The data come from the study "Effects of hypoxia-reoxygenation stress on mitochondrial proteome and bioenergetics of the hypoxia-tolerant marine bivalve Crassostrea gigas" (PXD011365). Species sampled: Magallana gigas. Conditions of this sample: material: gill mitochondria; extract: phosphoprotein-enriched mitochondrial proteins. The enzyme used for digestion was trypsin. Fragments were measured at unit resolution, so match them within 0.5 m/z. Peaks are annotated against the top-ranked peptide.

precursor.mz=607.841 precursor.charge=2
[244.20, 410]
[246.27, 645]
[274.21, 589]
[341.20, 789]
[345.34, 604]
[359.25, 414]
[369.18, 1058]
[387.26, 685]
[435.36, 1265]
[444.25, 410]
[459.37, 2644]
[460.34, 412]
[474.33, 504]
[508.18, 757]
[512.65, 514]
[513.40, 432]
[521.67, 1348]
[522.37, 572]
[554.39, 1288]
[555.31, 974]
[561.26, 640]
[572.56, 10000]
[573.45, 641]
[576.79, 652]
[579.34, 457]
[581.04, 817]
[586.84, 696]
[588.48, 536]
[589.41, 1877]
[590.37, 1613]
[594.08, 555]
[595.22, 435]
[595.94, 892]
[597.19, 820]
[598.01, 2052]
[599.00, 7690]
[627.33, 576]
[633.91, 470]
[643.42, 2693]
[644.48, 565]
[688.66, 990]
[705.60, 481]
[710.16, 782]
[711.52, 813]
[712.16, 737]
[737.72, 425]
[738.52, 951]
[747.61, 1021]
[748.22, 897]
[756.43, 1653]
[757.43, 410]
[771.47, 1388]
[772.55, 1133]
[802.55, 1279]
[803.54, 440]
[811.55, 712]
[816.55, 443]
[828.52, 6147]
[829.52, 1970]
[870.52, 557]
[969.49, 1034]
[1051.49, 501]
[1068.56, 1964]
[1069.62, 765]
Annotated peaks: b3 at 274.21, y3 at 345.34, a4 at 359.25, b4-H2O at 369.18, b4 at 387.26, b5 at 444.25, y4 at 459.37, y4+i at 460.34, y5-H2O at 554.39, y5 at 572.56, y5+i at 573.45, y11(2+) at 579.34, p-H2O(2+) at 599.00, y6 at 643.42, y6+i at 644.48, b8 at 756.43, b8+i at 757.43, y7 at 771.47, y8-NH3 at 811.55, y8 at 828.52, y8+i at 829.52, b9 at 870.52, b10 at 969.49, b11-NH3 at 1051.49, b11 at 1068.56, b11+i at 1069.62
Peptide candidates:
1. GDTIGQALNVVK (99%)
Modified residues: none | Calculated monoisotopic mass: 1213.6667 Da | Explained intensity: 60% | Cleavages seen: 10 of 11 | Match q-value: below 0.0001 | Order taken from the database: D2-T3